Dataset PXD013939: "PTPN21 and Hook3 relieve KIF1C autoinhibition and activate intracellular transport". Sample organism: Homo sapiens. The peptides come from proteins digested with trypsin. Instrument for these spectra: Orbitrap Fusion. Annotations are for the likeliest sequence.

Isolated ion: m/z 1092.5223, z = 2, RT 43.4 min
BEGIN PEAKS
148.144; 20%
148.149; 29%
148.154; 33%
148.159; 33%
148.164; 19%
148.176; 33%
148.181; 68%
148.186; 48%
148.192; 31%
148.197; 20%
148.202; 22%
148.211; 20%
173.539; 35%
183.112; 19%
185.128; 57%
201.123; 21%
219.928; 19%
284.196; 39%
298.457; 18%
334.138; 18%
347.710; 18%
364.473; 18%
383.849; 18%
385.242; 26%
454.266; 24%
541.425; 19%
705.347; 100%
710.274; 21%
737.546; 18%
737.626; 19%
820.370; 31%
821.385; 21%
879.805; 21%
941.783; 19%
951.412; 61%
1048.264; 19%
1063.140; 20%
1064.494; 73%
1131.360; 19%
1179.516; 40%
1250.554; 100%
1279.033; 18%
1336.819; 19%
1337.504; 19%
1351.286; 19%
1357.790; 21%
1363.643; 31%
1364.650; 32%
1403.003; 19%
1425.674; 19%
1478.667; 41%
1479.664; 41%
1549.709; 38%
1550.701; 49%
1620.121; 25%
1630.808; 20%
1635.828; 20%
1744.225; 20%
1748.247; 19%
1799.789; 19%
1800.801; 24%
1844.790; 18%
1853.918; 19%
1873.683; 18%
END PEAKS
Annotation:
m/z 705.347: y6
m/z 820.370: y7
m/z 951.412: y8
m/z 1064.494: y9
m/z 1179.516: y10
m/z 1250.554: y11
m/z 1363.643: y12
m/z 1478.667: y13
m/z 1549.709: y14
m/z 1799.789: y16
m/z 185.128: b2
m/z 284.196: b3
m/z 385.242: b4
m/z 454.266: b5-H2O
m/z 1364.650: y12 isotope
m/z 1479.664: y13 isotope
m/z 1550.701: y14 isotope
m/z 1800.801: y16 isotope
Best match: LAVTSYADIADLMDC(+57.02)GNKAR [confident]
Modified residues: carbamidomethylation on C15
Chemical formula: C91H150N26O32S2
Precursor error: -2.3 ppm
Bond coverage: 12 of 19
Source protein: Kinesin-like protein KIF1C (KIF1C, O43896)
Location: 184-203